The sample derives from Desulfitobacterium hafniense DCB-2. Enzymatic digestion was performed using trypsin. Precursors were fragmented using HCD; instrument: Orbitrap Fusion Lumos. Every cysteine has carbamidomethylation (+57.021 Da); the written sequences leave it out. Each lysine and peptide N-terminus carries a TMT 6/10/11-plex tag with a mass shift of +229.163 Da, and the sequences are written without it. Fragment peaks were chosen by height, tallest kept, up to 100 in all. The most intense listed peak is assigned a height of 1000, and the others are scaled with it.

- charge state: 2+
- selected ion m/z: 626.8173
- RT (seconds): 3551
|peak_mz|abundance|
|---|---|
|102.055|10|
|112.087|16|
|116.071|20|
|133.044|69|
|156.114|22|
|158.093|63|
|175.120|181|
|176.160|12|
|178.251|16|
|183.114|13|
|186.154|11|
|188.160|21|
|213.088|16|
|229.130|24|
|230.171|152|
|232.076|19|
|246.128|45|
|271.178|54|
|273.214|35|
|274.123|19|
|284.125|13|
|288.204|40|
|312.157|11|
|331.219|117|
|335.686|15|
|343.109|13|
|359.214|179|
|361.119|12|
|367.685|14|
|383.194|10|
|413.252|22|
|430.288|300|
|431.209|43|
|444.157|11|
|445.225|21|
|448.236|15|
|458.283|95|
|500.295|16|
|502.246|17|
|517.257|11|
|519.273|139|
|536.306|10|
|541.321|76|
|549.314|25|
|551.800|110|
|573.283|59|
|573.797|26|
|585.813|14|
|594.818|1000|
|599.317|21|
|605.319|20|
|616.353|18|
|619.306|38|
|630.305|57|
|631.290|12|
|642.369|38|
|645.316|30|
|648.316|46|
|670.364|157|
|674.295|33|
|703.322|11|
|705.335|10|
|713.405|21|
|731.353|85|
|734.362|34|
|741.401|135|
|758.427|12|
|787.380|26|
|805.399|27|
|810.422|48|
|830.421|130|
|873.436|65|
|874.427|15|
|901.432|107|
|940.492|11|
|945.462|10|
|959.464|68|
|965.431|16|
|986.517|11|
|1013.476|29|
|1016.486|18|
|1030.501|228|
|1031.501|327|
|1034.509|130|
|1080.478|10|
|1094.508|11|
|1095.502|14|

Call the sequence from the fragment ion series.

The precursor sits at m/z 626.8173 with charge 2+, so the neutral mass is 1251.620 Da.

With water plus a proton (19.018) as the starting point, the y ladder from the C-terminus reads:
y1 175.120: +156.102 = R
y2 288.204: +113.084 = L/I
y3 448.236: +160.032 = C(+57.02)
y4 519.273: +71.037 = A
y5 648.316: +129.043 = E
From the last y ion to the intact peptide (MH+): 604.31 = a gap that this step does not resolve

b ladder as read from the N-terminus, with a proton (1.007) as the base:
b1 359.214: +358.207 = E with the terminal +229.16
b2 458.283: +99.069 = V
b3 605.319: +147.036 = M(+15.99)
b4 734.362: +129.043 = E
b5 805.399: +71.037 = A
b6 965.431: +160.032 = C(+57.02)
Remainder from the last b ion to MH+ minus water: 269.19 = a mass that would fit L/I + R

The sequence assigned to this spectrum is EVM(ox)EACLR, and its computed mass is 1251.615 Da. These steps cannot tell L from I.

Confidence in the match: 99%
Fragment annotation: y1 (175.120) | y2 (288.204) | y3 (448.236) | y4 (519.273) | y5 (648.316) | b1 (359.214) | b2 (458.283) | b3 (605.319) | b4 (734.362) | b5 (805.399) | b6 (965.431) | y1-NH3 (158.093) | y2-NH3 (271.178) | y3-NH3 (431.209) | y4-NH3 (502.246) | y5-H2O (630.305) | y5-NH3 (631.290) | y6-CH4SO (731.353) | y7-CH4SO (830.421) | b3-CH4SO (541.321) | b4-CH4SO (670.364) | b5-CH4SO (741.401) | b6-CH4SO (901.432) | a1 (331.219) | a2 (430.288) | precursor-CH4SO++ (594.818) | internal-EAC-H2O (343.109) | internal-EAC (361.119) | imm. E (102.055) | imm. R-NH3 (112.087) | imm. C(cam) (133.044) | tag ion (230.171)